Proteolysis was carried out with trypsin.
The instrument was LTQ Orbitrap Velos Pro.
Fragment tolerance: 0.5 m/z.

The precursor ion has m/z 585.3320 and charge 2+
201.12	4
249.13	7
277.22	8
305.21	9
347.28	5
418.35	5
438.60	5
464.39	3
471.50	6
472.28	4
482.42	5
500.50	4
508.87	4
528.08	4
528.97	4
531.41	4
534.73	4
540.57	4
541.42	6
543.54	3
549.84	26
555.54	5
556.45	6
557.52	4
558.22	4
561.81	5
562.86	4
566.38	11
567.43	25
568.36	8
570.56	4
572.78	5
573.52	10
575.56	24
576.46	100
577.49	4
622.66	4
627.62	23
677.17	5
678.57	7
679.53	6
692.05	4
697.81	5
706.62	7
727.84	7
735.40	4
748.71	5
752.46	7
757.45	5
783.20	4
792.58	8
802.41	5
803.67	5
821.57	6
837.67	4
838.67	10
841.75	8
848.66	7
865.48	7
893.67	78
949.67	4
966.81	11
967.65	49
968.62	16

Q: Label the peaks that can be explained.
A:
* 305.21 = y3 +TGK
* 418.35 = y4 +I
* 531.41 = y5 +L
* 678.57 = y6 +F
* 792.58 = y7 +N
* 893.67 = y8 +T
* 277.22 = b2 +IY
* 752.46 = b6
* 865.48 = b7 +I
* 966.81 = b8 +T
* 735.40 = b6-NH3
* 949.67 = b8-NH3
* 464.39 = a4
* 576.46 = precursor-H2O²⁺

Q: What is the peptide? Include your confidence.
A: IYTNFLITGK
Est. probability: 99%